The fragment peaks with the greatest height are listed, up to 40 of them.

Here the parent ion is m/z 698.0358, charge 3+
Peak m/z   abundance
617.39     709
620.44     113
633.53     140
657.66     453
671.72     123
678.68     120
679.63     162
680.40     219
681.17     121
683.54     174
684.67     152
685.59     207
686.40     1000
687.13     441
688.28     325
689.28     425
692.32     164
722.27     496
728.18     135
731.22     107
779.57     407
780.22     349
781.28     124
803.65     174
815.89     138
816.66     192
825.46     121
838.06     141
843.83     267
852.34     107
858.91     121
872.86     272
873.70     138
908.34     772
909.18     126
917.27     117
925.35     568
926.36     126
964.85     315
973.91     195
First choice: QDYKDEITREEAVALALK (confidence 0.90)
PTMs: none
Chemical formula: C91H150N24O32
Calculated mass: 2091.0848 Da
Share of listed intensity explained: 32%
Backbone bonds with an ion: 7 of 17
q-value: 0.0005
Source protein: Proteasome subunit alpha type (SELMODRAFT_178123, D8QW83)
Position in protein: 177-194
Precursor neutral mass: 2091.086 Da
Residues the ladder does not order: Q1-D2, I7-E11, A12-A16, L17-K18
Fragment ions:
mz,ion
685.59,y7+
657.66,y12++
722.27,y13++ +E
779.57,y14++ +D
843.83,y15++ +K
925.35,y16++ +Y
617.39,y16+++
917.27,b16++
692.32,prec-H2O+++

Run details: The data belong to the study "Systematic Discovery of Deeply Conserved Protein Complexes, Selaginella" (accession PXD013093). The sample was obtained from Selaginella moellendorffii. Conditions of this sample: run type: fraction series; material: green tissue; extract: native protein extract, size exclusion chromatography; fraction: SEC fraction 06. Cleavage enzyme: trypsin. Measurements were performed with Orbitrap Fusion Lumos as the instrument. Fragment masses are of low resolution, good to about 0.5 m/z.